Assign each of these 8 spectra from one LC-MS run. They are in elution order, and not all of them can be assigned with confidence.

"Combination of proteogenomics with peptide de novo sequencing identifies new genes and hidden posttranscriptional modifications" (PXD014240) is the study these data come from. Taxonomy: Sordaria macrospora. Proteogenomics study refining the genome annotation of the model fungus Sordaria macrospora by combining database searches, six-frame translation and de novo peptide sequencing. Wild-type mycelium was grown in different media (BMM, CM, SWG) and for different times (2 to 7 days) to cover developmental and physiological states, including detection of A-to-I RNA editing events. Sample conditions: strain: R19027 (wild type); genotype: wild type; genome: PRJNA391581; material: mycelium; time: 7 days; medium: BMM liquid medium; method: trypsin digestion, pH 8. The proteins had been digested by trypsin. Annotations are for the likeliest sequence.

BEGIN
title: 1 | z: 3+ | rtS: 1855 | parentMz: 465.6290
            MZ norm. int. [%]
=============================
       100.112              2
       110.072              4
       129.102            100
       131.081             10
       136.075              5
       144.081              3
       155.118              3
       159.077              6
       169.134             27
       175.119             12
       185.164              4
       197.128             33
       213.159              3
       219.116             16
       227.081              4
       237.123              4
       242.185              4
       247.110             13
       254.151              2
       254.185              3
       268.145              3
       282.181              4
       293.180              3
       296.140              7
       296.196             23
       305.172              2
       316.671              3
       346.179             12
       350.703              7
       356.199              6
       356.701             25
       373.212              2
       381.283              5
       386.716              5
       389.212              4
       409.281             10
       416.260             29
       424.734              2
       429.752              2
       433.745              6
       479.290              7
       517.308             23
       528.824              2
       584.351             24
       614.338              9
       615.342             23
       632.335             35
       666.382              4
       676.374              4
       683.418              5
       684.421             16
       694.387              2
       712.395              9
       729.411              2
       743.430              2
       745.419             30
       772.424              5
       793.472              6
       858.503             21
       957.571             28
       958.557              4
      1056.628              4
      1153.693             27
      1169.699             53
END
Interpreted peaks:
| m/z | ion |
|---|---|
| 175.119 | y1 |
| 389.212 | y3 |
| 517.308 | y4 |
| 632.335 | y5 |
| 316.671 | y5^2 |
| 745.419 | y6 |
| 373.212 | y6^2 |
| 858.503 | y7 |
| 429.752 | y7^2 |
| 957.571 | y8 |
| 479.290 | y8^2 |
| 528.824 | y9^2 |
| 1153.693 | y10 |
| 242.185 | b2 |
| 296.196 | internal-PVV |
| 409.281 | internal-PVVI |
Putative IDs:
1. IKPVVIIN[Deamidated]KVDR	confident, 99%

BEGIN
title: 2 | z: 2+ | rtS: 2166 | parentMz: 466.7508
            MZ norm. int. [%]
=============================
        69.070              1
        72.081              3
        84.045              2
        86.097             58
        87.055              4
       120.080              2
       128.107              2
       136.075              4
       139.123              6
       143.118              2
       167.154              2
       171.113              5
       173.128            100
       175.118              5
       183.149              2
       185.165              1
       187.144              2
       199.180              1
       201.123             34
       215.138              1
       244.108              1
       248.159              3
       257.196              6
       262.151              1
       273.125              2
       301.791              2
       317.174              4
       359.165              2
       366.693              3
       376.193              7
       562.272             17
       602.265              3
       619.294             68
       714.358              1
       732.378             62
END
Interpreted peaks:
| m/z | ion |
|---|---|
| 175.118 | y1 |
| 262.151 | y2 |
| 376.193 | y3 |
| 562.272 | y4 |
| 619.294 | y5 |
| 732.378 | y6 |
| 366.693 | y6^2 |
| 201.123 | b2 |
| 359.165 | y3-NH3 |
| 273.125 | y4-NH3^2 |
| 602.265 | y5-NH3 |
| 173.128 | a2 |
| 143.118 | internal-IG-CO |
| 171.113 | internal-IG |
| 244.108 | internal-GW |
| 86.097 | imm L/I |
| 87.055 | imm N |
Putative IDs:
1. SIIGWNSR	confident, 99%

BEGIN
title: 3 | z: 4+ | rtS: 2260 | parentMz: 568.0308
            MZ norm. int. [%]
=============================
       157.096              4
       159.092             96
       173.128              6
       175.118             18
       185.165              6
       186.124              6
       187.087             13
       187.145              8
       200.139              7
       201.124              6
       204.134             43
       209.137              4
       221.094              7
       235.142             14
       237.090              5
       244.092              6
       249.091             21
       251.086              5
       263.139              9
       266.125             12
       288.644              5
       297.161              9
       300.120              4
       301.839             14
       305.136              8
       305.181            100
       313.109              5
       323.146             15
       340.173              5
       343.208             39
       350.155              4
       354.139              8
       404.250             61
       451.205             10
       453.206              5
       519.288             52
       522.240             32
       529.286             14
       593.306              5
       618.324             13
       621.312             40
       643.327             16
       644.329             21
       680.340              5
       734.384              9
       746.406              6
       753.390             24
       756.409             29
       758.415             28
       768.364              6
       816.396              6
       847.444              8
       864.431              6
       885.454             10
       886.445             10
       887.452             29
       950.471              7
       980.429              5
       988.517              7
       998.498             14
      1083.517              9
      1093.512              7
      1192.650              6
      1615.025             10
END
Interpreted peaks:
| m/z | ion |
|---|---|
| 204.134 | y2 |
| 305.181 | y3 |
| 404.250 | y4 |
| 753.390 | y6 |
| 1083.517 | y9 |
| 768.364 | y13^2 |
| 323.146 | b3 |
| 451.205 | b4 |
| 522.240 | b5 |
| 621.312 | b6 |
| 734.384 | b7 |
| 950.471 | b9 |
| 186.124 | y2-H2O |
| 816.396 | y14-NH3^2 |
| 305.136 | b3-H2O |
| 173.128 | internal-VT-CO |
| 201.124 | internal-VT |
| 235.142 | internal-YV-CO |
| 244.092 | internal-NE |
| 263.139 | internal-YV |
| 266.125 | internal-QH |
| 354.139 | internal-TDH |
| 453.206 | internal-TDHV |
| 159.092 | imm W |
Putative IDs:
1. GQHQAVLTDHVNESWYVTGK	confident, 99%

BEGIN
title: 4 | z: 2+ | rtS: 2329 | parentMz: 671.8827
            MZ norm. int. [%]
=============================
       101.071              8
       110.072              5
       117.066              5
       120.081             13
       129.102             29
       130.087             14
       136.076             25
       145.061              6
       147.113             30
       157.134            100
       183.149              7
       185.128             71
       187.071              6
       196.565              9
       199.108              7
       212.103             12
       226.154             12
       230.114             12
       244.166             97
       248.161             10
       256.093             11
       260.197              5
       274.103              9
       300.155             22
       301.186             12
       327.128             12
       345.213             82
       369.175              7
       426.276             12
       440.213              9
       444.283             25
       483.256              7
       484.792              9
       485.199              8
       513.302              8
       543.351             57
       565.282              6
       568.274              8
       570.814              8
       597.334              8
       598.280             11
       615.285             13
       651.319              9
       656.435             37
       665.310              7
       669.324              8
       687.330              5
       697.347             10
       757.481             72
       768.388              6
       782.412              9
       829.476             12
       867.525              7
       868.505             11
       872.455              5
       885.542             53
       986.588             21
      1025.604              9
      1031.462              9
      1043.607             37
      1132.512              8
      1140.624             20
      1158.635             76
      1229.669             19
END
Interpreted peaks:
| m/z | ion |
|---|---|
| 147.113 | y1 |
| 244.166 | y2 |
| 345.213 | y3 |
| 444.283 | y4 |
| 543.351 | y5 |
| 656.435 | y6 |
| 757.481 | y7 |
| 885.542 | y8 |
| 986.588 | y9 |
| 1043.607 | y10 |
| 1158.635 | y11 |
| 1229.669 | y12 |
| 185.128 | b2 |
| 300.155 | b3 |
| 687.330 | b7 |
| 129.102 | y1-H2O |
| 130.087 | y1-NH3 |
| 226.154 | y2-H2O |
| 426.276 | y4-H2O |
| 867.525 | y8-H2O |
| 868.505 | y8-NH3 |
| 484.792 | y9-H2O^2 |
| 1025.604 | y10-H2O |
| 513.302 | y10-H2O^2 |
| 1140.624 | y11-H2O |
| 570.814 | y11-H2O^2 |
| 440.213 | b5-H2O |
| 568.274 | b6-H2O |
| 669.324 | b7-H2O |
| 157.134 | a2 |
| 187.071 | internal-AD |
| 199.108 | internal-TP |
| 212.103 | internal-TQ-H2O |
| 230.114 | internal-TQ |
| 256.093 | internal-DGT-H2O |
| 274.103 | internal-DGT |
| 101.071 | imm Q |
Putative IDs:
1. LADGTQTIVVTPK	confident, 99%

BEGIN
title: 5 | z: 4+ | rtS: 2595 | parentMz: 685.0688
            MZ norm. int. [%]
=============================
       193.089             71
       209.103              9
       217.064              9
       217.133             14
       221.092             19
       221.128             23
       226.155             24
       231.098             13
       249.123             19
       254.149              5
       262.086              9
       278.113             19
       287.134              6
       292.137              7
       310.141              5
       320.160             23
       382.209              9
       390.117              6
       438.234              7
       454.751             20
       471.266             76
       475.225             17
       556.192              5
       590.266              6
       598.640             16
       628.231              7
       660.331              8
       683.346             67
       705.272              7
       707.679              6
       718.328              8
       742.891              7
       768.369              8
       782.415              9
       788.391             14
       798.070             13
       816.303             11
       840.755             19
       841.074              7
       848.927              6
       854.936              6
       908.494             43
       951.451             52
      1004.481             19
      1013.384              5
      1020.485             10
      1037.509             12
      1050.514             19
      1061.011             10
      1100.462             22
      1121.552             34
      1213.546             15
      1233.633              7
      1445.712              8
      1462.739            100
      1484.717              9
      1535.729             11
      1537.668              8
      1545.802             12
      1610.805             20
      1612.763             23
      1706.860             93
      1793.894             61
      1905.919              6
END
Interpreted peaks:
| m/z | ion |
|---|---|
| 475.225 | y4 |
| 1037.509 | y9 |
| 683.346 | y12^2 |
| 1462.739 | y13 |
| 1706.860 | y15 |
| 1793.894 | y16 |
| 598.640 | y16^3 |
| 209.103 | b2 |
| 390.117 | b3 |
| 816.303 | b8 |
| 1020.485 | y9-NH3 |
| 1445.712 | y13-NH3 |
| 292.137 | b3-H3PO4 |
| 556.192 | b5-H2O |
| 590.266 | b7-H3PO4 |
| 718.328 | b8-H3PO4 |
| 1013.384 | b10-H2O |
Putative IDs:
1. AHT[Phospho]PSGGQQSPFPSQLPPRPDANDR	probable, 90%

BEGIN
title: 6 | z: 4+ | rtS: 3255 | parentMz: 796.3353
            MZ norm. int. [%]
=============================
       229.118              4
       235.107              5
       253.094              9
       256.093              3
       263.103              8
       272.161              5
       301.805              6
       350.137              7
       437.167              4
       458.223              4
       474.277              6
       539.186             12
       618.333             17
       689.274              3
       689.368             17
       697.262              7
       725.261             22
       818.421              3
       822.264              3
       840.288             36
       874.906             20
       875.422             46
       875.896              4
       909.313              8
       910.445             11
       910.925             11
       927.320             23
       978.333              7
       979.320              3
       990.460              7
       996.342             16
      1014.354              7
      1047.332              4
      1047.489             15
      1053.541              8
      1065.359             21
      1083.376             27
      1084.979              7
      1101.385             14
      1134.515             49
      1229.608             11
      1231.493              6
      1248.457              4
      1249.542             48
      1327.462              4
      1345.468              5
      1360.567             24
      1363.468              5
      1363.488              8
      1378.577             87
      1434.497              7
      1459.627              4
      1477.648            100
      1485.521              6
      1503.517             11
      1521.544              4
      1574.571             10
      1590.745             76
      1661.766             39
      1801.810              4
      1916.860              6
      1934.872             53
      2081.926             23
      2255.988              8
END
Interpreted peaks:
| m/z | ion |
|---|---|
| 474.277 | y5 |
| 618.333 | y7 |
| 689.368 | y8 |
| 818.421 | y9 |
| 875.422 | y10 |
| 990.460 | y11 |
| 1047.489 | y12 |
| 1134.515 | y13 |
| 1249.542 | y14 |
| 1378.577 | y15 |
| 1477.648 | y16 |
| 1590.745 | y17 |
| 1661.766 | y18 |
| 874.906 | y19^2 |
| 1934.872 | y21 |
| 2081.926 | y22 |
| 1084.979 | y23^2 |
| 2255.988 | y24 |
| 253.094 | b2 |
| 539.186 | b5 |
| 725.261 | b6 |
| 840.288 | b7 |
| 927.320 | b8 |
| 1014.354 | b9 |
| 1101.385 | b10 |
| 1248.457 | b11 |
| 1363.488 | b12 |
| 1434.497 | b13 |
| 1521.544 | b14 |
| 1360.567 | y15-H2O |
| 1459.627 | y16-H2O |
| 1801.810 | y20-H2O |
| 1916.860 | y21-H2O |
| 909.313 | b8-H2O |
| 996.342 | b9-H2O |
| 1083.376 | b10-H2O |
| 1345.468 | b12-H2O |
| 1503.517 | b14-H2O |
| 1574.571 | b15-H2O |
| 229.118 | internal-VE |
| 235.107 | internal-SF |
| 263.103 | internal-FD |
| 272.161 | internal-SAL |
| 350.137 | internal-SFD |
| 437.167 | internal-SSFD |
Putative IDs:
1. DHN[Deamidated]GNWDSSSFDASALVEDSGDGEAGSGGGRK	likely, 75%
2. DHNGN[Deamidated]WDSSSFDASALVEDSGDGEAGSGGGRK	unlikely, 20%
The fragments leave the site open.

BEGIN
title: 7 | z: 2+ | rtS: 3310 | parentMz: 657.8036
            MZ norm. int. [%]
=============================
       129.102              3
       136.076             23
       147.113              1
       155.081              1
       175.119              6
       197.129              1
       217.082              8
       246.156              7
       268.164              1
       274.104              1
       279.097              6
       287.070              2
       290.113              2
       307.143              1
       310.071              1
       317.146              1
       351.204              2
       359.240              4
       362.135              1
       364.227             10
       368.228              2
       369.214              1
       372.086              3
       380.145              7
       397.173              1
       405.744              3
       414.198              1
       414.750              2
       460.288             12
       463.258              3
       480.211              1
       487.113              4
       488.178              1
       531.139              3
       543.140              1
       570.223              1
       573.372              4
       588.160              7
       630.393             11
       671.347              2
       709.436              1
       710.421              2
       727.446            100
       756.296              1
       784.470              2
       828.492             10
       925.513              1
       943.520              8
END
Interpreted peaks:
| m/z | ion |
|---|---|
| 175.119 | y1 |
| 246.156 | y2 |
| 359.240 | y3 |
| 460.288 | y4 |
| 573.372 | y5 |
| 630.393 | y6 |
| 727.446 | y7 |
| 364.227 | y7^2 |
| 828.492 | y8 |
| 414.750 | y8^2 |
| 943.520 | y9 |
| 372.086 | b3 |
| 487.113 | b4 |
| 588.160 | b5 |
| 709.436 | y7-H2O |
| 710.421 | y7-NH3 |
| 405.744 | y8-H2O^2 |
| 925.513 | y9-H2O |
| 463.258 | y9-H2O^2 |
| 155.081 | internal-PG |
| 217.082 | internal-DT |
| 268.164 | internal-PGL |
| 279.097 | internal-YD |
| 362.135 | internal-YDT-H2O |
| 369.214 | internal-TPGL |
| 380.145 | internal-YDT |
| 531.139 | internal-C[Trioxidation]YDT |
| 136.076 | imm Y |
Putative IDs:
1. GC[Trioxidation]YDTPGLTIAR	probable, 85%

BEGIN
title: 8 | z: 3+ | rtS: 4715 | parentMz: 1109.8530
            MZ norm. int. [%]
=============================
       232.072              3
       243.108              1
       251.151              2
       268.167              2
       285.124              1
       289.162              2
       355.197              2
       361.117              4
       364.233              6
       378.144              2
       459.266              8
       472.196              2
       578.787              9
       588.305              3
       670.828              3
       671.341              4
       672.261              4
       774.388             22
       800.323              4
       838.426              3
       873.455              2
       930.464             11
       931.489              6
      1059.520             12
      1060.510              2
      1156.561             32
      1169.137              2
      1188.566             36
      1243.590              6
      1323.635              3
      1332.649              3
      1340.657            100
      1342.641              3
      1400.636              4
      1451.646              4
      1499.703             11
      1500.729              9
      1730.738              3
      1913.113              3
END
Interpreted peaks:
| m/z | ion |
|---|---|
| 289.162 | y2 |
| 459.266 | y4 |
| 588.305 | y5 |
| 774.388 | y6 |
| 873.455 | y7 |
| 930.464 | y8 |
| 1156.561 | y10 |
| 578.787 | y10^2 |
| 1243.590 | y11 |
| 1340.657 | y12 |
| 670.828 | y12^2 |
| 251.151 | b2 |
| 364.233 | b3 |
| 1059.520 | b9 |
| 1188.566 | b10 |
| 1400.636 | b12 |
| 1499.703 | b13 |
| 1323.635 | y12-NH3 |
| 232.072 | internal-C[Carbamidomethyl]A |
| 361.117 | internal-C[Carbamidomethyl]AE |
| 672.261 | internal-PDVC[Carbamidomethyl]AE |
Putative IDs:
1. LHLVN[Deamidated]NFGYEPDVC[Carbamidomethyl]AEQPSPEGVWEGINR	possible, 50%
2. LHLVNN[Deamidated]FGYEPDVC[Carbamidomethyl]AEQPSPEGVWEGINR	possible, 45%
The fragments leave the site open.